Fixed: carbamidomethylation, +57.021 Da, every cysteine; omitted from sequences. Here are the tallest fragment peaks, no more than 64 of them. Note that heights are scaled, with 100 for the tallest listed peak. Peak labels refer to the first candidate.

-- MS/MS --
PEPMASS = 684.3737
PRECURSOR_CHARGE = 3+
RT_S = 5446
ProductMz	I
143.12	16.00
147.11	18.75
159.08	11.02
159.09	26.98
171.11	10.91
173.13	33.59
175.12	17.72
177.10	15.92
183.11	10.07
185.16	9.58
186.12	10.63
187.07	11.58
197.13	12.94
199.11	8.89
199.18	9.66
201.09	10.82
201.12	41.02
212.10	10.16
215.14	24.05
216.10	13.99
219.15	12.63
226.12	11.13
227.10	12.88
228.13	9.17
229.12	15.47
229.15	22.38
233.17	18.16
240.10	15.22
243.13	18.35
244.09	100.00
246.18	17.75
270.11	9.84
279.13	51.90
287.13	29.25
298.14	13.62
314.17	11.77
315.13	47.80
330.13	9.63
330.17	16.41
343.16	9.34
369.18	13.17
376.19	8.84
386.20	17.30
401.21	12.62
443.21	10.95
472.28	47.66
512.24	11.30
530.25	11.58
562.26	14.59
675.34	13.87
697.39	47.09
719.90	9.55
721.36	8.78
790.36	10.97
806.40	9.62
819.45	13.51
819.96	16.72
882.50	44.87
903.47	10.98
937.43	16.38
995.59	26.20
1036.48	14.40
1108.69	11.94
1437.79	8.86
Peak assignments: y1 +K (147.11), y2 +V (246.18), y4 +PE (472.28), y6 +PQ (697.39), y8 +GK (882.50), y9 +L (995.59), y13 (1437.79), y15²⁺ +SI (819.45), b3 +AGD (244.09), b4 +A (315.13), b18²⁺ (903.47), y2-NH3 (229.15), a3 (216.10), a4 (287.13), int IEA (314.17), int EAE (330.13), int SIE (330.17), int GDAV (343.16), int SIEA (401.21), int IEAE (443.21), y15²⁺ iso1 (819.96)
Candidate sequences:
1. AGDAVSIEAELLGKPQPEVK 99%
Modified residues: none
Monoisotopic mass: 2050.0946 Da
Intensity explained: 45%
Source protein: Titin isoform X1 (ttn.1, A0AC58GHJ4)
Residues: 12495-12514
Organism: Danio rerio

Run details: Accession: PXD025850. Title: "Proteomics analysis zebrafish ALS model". The analysed material came from Danio rerio. Proteins were subjected to digestion with trypsin. The measurements were made on Q Exactive.